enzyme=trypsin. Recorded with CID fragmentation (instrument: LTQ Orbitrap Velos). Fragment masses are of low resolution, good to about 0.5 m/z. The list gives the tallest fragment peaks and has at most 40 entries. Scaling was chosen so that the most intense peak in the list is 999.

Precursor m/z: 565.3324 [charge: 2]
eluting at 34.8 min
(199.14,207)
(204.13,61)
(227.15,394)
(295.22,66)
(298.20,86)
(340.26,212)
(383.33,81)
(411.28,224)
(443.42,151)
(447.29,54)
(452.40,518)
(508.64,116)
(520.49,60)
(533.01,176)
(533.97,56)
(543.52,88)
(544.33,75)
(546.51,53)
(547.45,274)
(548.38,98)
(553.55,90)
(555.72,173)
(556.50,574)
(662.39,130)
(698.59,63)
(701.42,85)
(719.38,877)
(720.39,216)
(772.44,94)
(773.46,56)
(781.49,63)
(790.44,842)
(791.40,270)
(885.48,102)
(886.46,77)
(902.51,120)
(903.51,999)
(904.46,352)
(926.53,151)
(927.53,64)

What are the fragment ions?
199.14 [a2] | 204.13 [y2] | 227.15 [b2] | 340.26 [b3] | 383.33 [a4] | 411.28 [b4] | 443.42 [y10-H2O++] | 447.29 [y5] | 452.40 [y10++] | 556.50 [prec-H2O++] | 662.39 [y7] | 701.42 [y8-H2O] | 719.38 [y8] | 720.39 [y8 M+1] | 772.44 [y9-H2O] | 790.44 [y9] | 791.40 [y9 M+1] | 885.48 [y10-H2O] | 903.51 [y10] | 904.46 [y10 M+1] | 926.53 [b10] | 927.53 [b10 M+1]

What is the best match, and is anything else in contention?
#1 ILIAGTNSGVGK [0.99]

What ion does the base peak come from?
m/z 903.51 is identified as y10, representing the last 10 residues (IAGTNSGVGK), charge 1+.

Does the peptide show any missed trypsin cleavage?
There are none.

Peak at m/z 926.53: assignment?
The ion b10 accounts for m/z 926.53: the first 10 residues (ILIAGTNSGV), charge 1+.